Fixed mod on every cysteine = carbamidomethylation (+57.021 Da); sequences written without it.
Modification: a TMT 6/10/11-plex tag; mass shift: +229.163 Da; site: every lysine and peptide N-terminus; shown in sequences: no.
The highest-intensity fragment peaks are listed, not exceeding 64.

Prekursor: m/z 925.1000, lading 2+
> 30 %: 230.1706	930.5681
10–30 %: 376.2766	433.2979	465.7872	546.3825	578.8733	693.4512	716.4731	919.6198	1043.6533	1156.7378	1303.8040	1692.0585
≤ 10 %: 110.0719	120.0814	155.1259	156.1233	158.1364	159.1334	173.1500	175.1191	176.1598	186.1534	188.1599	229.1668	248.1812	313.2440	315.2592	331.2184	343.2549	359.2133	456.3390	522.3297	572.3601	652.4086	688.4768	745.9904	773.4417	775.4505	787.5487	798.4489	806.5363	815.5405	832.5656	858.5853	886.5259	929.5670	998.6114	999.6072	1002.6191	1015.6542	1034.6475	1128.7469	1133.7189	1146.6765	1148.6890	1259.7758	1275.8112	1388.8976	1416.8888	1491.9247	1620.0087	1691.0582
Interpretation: EKVDLLFLGK
ID confidence: 99%
PTMs: only the fixed ones; Molecular formula: C79[13C]12H152N15[15N]3O21; Monoisotopic mass: 1848.1693 Da; Mass error: +8.7 ppm; Matched intensity: 75%; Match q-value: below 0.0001; Precursor neutral mass: 1848.185 Da
What each peak is: imm. F 120.0814 | whole tag 230.1706 | a1 331.2184 | b1 359.2133 | y1 376.2766 | y2 433.2979 | b5(2+) 522.3297 | y3 546.3825 | internal-KVD 572.3601 | b6(2+) 578.8733 | b7(2+) 652.4086 | a2 688.4768 | y4 693.4512 | b2 716.4731 | y9(2+) 745.9904 | a3 787.5487 | y5 806.5363 | b3 815.5405 | y6 919.6198 | b4 930.5681 | a5 1015.6542 | y7 1034.6475 | b5 1043.6533 | a6 1128.7469 | y8 1133.7189 | b6 1156.7378 | a7 1275.8112 | b7 1303.8040 | a8 1388.8976 | b8 1416.8888

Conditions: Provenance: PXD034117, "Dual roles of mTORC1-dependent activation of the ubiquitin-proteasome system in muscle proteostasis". This sample is of Mus musculus origin. Sample details: material: skeletal muscle. Protease used: trypsin. Acquired on Q Exactive HF.